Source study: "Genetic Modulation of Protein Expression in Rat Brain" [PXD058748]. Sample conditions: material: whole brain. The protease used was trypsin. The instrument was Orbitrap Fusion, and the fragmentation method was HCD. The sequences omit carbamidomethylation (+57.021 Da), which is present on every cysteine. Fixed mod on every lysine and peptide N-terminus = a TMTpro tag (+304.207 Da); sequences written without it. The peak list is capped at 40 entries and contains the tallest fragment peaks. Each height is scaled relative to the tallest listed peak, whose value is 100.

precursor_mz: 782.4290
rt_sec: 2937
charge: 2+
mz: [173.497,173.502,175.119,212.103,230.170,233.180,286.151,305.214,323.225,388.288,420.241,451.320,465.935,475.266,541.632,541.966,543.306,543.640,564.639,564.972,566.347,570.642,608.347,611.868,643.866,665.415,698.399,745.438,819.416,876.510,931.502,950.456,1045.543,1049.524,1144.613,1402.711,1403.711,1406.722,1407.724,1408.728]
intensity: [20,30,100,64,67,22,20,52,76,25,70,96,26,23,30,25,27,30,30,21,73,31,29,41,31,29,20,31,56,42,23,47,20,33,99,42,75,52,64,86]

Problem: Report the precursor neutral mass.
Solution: In daltons, 1562.843, from (m/z − 1.00728) × 2.

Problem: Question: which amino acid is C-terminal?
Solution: Arginine, i.e. R.

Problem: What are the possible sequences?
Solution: DVNGEMVLVQR, probability 99%

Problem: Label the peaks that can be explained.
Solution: y1 175.119, y6 745.438, y8 931.502, y9 1045.543, y10 1144.613, b1 420.241, b5 819.416, b6 950.456, b7 1049.524, y2-NH3 286.151, intact tag 305.214